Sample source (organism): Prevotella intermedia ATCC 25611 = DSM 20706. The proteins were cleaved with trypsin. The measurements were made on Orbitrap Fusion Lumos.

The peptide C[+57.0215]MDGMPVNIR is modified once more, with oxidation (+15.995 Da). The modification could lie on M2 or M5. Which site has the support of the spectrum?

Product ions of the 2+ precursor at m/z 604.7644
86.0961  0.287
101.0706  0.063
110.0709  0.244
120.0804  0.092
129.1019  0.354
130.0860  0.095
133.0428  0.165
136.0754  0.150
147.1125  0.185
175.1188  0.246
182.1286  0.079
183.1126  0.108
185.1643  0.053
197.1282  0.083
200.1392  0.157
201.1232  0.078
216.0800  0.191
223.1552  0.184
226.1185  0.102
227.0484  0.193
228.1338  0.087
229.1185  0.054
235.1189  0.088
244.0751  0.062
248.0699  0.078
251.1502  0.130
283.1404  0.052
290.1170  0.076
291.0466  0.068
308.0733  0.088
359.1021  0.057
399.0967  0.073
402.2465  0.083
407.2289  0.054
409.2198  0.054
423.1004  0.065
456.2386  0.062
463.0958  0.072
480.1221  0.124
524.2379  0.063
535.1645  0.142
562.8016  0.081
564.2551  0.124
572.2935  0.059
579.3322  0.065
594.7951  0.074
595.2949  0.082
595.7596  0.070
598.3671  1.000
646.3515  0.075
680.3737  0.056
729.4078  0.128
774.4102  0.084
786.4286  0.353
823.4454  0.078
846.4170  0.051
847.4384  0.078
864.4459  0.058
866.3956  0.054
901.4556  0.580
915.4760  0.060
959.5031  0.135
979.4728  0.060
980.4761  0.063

y6 at 729.4078, y7 at 786.4286 and y8 at 901.4556 can be explained by M2 but not by M5. Modified at M2: C[+57.0215]M[+15.9949]DGMPVNIR.

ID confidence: secure, 99%
Marked peaks: y5 at 598.3671, y8 at 901.4556, y7 at 786.4286, Imm-L/I at 86.0961, y1 at 175.1188, a1 at 133.0428, y6 at 729.4078, b4 at 480.1221, b2 at 308.0733, y3 at 402.2465, parent-H2O(2+) at 595.7596, b3 at 423.1004, b2-CH4SO at 244.0751, b3-CH4SO at 359.1021